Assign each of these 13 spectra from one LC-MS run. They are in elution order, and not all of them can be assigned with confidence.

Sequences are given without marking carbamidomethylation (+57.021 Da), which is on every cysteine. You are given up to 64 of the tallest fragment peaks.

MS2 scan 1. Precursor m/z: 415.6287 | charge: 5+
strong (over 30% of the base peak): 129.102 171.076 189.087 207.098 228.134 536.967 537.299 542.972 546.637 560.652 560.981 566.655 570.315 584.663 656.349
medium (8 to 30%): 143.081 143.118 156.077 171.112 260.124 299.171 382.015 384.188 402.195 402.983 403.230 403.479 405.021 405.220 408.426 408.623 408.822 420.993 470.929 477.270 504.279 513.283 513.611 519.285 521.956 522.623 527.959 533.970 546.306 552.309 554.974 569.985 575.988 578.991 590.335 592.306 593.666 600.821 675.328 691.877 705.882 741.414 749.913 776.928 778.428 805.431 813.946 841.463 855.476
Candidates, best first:
#1 QAHHAKKEAAQKVGAVAAATS, probability 0.90
Molecular formula: C88H148N30O28
Intensity explained: 23%
Protein match: Polyadenylate-binding protein 4 (PABPC4, Q13310)
Location: 624-644
Fragment annotation: 189.087 = y2-H2O, 207.098 = y2, 228.134 = internal VGA, 260.124 = y3-H2O, 299.171 = internal GAVA, 402.195 = y5-H2O, 519.285 = prec^4+, 537.299 = y12^2+, 552.309 = b16^3+, 575.988 = b17^3+, 592.306 = b11-NH3^2+, 600.821 = b11^2+, 656.349 = b12-NH3^2+, 705.882 = b13-NH3^2+, 778.428 = b15^2+

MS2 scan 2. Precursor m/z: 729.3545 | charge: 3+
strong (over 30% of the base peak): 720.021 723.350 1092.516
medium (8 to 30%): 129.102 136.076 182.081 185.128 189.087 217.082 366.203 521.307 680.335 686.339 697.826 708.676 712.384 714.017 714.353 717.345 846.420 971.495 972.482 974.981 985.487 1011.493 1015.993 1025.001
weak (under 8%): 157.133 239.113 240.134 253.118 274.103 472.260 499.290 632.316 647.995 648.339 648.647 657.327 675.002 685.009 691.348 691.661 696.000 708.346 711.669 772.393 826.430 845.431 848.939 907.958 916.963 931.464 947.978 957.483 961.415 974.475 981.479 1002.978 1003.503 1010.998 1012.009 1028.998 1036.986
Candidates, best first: none found

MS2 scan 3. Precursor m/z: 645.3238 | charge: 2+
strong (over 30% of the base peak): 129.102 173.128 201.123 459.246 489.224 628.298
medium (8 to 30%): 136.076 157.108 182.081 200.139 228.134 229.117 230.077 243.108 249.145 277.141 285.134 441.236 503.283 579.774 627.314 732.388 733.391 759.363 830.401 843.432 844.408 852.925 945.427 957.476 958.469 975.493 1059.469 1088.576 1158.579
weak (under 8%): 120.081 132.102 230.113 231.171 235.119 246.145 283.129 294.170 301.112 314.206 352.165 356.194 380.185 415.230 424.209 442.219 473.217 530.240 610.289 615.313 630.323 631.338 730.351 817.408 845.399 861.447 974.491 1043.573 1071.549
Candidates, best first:
#1 GSAKASQEADNVL, probability 0.90
Molecular formula: C52H88N16O22
Intensity explained: 14%
Protein match: Twinkle mtDNA helicase (TWNK, Q96RR1)
Location: 575-587
Fragment annotation: 132.102 = y1, 231.171 = y2, 380.185 = b8^2+, 415.230 = b5, 473.217 = b10^2+, 530.240 = b11^2+, 579.774 = b12^2+, 630.323 = b7, 759.363 = b8, 830.401 = b9, 945.427 = b10, 1059.469 = b11
Further peaks fit a co-eluting peptide: TVINQTQKENL, charge 2, m/z 644.35; its peaks: 201.123 = b2, 246.145 = y2, 314.206 = b3, 503.283 = y4, 631.338 = y5, 732.388 = y6, 974.491 = y8

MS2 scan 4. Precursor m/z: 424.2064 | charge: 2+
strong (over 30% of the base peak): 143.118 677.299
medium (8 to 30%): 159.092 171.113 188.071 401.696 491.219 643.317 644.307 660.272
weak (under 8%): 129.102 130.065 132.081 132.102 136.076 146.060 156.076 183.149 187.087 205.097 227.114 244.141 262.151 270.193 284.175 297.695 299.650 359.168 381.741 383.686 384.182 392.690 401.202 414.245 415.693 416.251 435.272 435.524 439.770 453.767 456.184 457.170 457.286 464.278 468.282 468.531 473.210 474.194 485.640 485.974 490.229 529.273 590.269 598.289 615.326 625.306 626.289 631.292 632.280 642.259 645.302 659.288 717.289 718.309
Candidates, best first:
#1 GISRDNW, probability 0.90
Molecular formula: C36H54N12O12
Intensity explained: 65%
Protein match: Small ribosomal subunit protein eS8 (RPS8, P62241)
Location: 2-8
Fragment annotation: 143.118 = a2, 159.092 = imm W, 171.113 = b2, 187.087 = y1-H2O, 205.097 = y1, 244.141 = internal SR, 359.168 = internal SRD, 414.245 = b4, 415.693 = prec-NH3^2+, 473.210 = internal SRDN, 529.273 = b5, 590.269 = y4, 625.306 = b6-H2O, 626.289 = b6-NH3, 643.317 = b6, 659.288 = y5-H2O, 660.272 = y5-NH3, 677.299 = y5

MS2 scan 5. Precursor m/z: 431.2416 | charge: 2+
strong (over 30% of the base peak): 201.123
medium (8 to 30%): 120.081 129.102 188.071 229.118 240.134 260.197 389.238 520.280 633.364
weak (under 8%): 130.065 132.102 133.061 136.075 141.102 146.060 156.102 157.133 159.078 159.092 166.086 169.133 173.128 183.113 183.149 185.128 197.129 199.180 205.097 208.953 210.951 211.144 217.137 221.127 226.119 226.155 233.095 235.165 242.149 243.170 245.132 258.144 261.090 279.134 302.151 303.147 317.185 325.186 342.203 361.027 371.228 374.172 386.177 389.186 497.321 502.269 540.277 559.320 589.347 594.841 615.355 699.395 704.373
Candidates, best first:
#1 DILMEKL, probability 0.85
Molecular formula: C38H68N8O12S
Intensity explained: 62%
Fragment annotation: 132.102 = y1, 201.123 = a2, 217.137 = internal LM-CO, 229.118 = b2, 233.095 = internal ME-CO, 240.134 = internal EK-H2O, 243.170 = y2-NH3, 245.132 = internal LM, 258.144 = internal EK, 260.197 = y2, 261.090 = internal ME, 317.185 = y5^2+, 342.203 = b3, 371.228 = y3-H2O, 374.172 = internal LME, 389.186 = internal MEK, 389.238 = y3, 502.269 = y4-H2O, 520.280 = y4, 615.355 = y5-H2O, 633.364 = y5

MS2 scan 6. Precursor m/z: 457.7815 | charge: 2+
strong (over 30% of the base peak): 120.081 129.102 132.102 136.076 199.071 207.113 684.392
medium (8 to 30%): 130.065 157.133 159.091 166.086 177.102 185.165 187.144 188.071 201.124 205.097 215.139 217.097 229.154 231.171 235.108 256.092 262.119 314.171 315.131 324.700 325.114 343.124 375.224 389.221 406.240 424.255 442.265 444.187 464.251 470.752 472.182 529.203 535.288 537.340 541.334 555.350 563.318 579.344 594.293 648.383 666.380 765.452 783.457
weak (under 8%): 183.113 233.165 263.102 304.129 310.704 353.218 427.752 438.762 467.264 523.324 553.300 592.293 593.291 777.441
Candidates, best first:
#1 ELKAIEVL, probability 0.85
Molecular formula: C42H75N9O13
Intensity explained: 28%
Protein match: NADH dehydrogenase [ubiquinone] 1 alpha subcomplex subunit 9, mitochondrial (NDUFA9, Q16795)
Location: 346-353
Fragment annotation: 132.102 = y1, 215.139 = a2, 231.171 = y2, 314.171 = internal AIE, 353.218 = b3-H2O, 424.255 = b4-H2O, 442.265 = b4, 537.340 = b5-H2O, 555.350 = b5, 666.380 = b6-H2O, 684.392 = b6, 765.452 = b7-H2O, 783.457 = b7

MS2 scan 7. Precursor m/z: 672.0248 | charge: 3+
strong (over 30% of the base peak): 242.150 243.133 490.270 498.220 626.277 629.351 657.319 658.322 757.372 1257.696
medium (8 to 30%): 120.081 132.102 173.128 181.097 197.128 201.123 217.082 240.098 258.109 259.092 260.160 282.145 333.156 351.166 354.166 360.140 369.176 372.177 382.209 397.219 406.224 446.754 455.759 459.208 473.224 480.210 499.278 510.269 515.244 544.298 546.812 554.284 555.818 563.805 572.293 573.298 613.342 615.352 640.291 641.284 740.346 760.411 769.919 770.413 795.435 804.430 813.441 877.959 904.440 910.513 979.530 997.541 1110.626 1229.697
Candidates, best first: unassigned

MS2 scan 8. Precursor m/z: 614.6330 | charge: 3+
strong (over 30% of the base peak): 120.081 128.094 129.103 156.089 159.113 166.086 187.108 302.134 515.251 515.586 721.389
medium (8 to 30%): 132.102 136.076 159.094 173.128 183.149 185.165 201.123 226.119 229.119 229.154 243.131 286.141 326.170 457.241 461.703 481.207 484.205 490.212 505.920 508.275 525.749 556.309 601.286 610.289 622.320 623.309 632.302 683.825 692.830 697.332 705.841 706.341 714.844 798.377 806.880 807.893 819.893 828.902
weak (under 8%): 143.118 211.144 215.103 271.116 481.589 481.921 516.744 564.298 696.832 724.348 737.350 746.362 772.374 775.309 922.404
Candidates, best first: unknown

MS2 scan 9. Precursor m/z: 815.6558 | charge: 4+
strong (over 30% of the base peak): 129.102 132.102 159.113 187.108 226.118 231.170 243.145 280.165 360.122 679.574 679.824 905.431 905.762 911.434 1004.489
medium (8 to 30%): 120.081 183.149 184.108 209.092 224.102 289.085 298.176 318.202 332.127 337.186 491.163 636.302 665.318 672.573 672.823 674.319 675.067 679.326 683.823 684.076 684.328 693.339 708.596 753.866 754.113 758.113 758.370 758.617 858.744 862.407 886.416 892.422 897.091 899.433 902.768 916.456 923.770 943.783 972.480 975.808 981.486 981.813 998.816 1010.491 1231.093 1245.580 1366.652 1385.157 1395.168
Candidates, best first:
#1 NKPKSEMTPEELQKREEEEFNTGPLSVL, probability 0.90
Molecular formula: C140H227N37O50S
Intensity explained: 38%
Protein match: Small nuclear ribonucleoprotein Sm D2 (SNRPD2, P62316)
Location: 5-32
Fragment annotation: 120.081 = imm F, 132.102 = y1, 226.118 = b2-NH3, 231.170 = y2, 243.145 = b2, 280.165 = internal PLS-H2O, 298.176 = internal PLS, 318.202 = y3, 636.302 = b11^2+, 674.319 = internal PKSEMT, 684.328 = b12-NH3^2+, 858.744 = b21^3+, 892.422 = b22^3+, 899.433 = b8-NH3, 911.434 = b23^3+, 916.456 = b8, 943.783 = b24^3+, 981.486 = b25^3+, 981.813 = b25^3+ isotope, 1010.491 = b26^3+, 1366.652 = b23^2+

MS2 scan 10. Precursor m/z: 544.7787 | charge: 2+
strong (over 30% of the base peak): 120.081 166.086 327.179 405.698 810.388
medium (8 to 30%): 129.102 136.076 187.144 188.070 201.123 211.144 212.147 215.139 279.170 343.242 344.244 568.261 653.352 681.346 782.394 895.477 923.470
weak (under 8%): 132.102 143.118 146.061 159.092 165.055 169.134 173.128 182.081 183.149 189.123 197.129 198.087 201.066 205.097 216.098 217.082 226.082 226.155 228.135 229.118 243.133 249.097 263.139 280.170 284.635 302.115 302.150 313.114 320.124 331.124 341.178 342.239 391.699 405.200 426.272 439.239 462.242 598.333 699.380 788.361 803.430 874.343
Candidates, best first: unassigned

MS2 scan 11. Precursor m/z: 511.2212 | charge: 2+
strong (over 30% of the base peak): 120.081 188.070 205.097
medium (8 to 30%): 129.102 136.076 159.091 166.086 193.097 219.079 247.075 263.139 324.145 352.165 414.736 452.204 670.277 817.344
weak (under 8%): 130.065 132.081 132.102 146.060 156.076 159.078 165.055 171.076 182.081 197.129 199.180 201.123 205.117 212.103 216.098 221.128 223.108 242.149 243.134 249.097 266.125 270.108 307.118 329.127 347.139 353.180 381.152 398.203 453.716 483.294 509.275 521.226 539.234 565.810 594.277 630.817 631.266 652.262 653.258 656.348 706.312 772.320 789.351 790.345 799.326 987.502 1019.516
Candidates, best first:
#1 WHQSMFW, probability 0.90
Molecular formula: C50H60N12O10S
Intensity explained: 39%
Protein match: Apoptosis-inducing factor 1, mitochondrial (AIFM1, O95831)
Location: 477-483
Fragment annotation: 120.081 = imm F, 159.091 = imm W, 205.097 = y1, 324.145 = b2, 329.127 = internal QSM-H2O, 347.139 = internal QSM, 352.165 = y2, 452.204 = b3, 521.226 = b4-H2O, 539.234 = b4, 652.262 = b5-H2O, 670.277 = b5, 789.351 = a6, 799.326 = b6-H2O, 817.344 = b6

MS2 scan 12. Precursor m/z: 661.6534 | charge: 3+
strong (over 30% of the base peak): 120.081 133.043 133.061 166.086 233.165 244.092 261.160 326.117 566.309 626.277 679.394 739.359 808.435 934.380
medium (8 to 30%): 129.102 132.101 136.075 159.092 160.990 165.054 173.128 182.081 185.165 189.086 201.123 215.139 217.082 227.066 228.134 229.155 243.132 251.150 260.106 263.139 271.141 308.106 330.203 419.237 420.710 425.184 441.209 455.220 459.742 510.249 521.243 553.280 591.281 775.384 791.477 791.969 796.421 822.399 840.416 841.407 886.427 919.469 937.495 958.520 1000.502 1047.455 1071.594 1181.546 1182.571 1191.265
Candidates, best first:
#1 SEDTRETDLQELFRPF, probability 0.99
Molecular formula: C86H131N23O31
Intensity explained: 30%
Protein match: Eukaryotic translation initiation factor 3 subunit G (EIF3G, O75821)
Location: 247-262
Fragment annotation: 120.081 = imm F, 166.086 = y1, 189.086 = a2, 217.082 = b2, 263.139 = y2, 419.237 = y3, 459.742 = y7-H2O^2+, 566.309 = y4, 679.394 = y5, 808.435 = y6, 919.469 = y7-NH3, 934.380 = b8, 1047.455 = b9

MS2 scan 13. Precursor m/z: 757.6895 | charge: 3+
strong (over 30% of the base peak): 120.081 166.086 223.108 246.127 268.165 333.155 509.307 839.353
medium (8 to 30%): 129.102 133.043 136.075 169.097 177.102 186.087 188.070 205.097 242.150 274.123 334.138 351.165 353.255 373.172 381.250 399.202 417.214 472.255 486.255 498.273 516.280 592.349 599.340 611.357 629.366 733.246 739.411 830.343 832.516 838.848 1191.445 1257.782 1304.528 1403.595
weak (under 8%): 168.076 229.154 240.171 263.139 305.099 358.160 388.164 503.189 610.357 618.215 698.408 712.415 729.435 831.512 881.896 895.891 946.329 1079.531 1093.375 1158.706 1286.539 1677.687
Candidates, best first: none found

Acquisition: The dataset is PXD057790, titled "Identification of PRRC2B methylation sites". The sample originates from Homo sapiens. Anti-HA immunoprecipitation from HEK 293T cells; S-trap digestion with chymotrypsin, reduction and alkylation, Oasis HLB cleanup; nanoAcquity nanoLC on Q Exactive Plus, DDA Top10; Proteome Discoverer search for arginine methylation. Conditions of this sample: strain: HEK 293T; extract: chymotrypsin digest. Protease: chymotrypsin. Peptide fragmentation: HCD.